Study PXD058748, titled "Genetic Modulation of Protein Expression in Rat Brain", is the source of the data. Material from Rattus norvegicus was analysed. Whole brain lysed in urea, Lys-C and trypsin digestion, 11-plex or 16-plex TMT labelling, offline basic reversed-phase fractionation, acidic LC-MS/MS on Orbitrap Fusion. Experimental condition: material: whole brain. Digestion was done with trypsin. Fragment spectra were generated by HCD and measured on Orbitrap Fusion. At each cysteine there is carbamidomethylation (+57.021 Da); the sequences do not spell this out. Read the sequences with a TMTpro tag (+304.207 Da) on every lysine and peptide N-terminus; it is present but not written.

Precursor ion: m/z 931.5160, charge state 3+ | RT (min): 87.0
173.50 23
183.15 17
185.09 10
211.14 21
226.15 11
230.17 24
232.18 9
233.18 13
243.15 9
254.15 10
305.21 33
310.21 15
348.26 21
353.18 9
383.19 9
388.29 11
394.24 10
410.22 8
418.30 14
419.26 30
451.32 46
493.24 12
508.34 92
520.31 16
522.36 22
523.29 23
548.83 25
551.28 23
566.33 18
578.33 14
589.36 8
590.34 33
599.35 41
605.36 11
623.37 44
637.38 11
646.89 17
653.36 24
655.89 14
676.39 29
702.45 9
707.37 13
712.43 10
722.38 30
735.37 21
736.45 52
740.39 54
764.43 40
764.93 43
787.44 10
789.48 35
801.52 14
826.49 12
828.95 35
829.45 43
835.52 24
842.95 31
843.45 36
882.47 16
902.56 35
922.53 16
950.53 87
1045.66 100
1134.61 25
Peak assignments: 451.32 [y1]; 522.36 [y2]; 637.38 [y3]; 882.47 [y5]; 605.36 [b3]; 676.39 [b4]; 789.48 [b5]; 902.56 [b6]; 520.31 [b7++]; 548.83 [b8++]; 599.35 [b9++]; 655.89 [b10++]; 712.43 [b11++]; 826.49 [b13++]; 590.34 [b9-H2O++]; 646.89 [b10-H2O++]; 305.21 [whole tag]
Call: QTAALLHGTIILDCVNMDAK (99%)
Modified residues: only the fixed ones
Monoisotopic mass: 2791.5222 Da
Error: +1.4 ppm
Matched intensity: 25%
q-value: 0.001
Residues whose order the peaks leave open: Q1-A3, L12-D13, C14-V15, N16-M17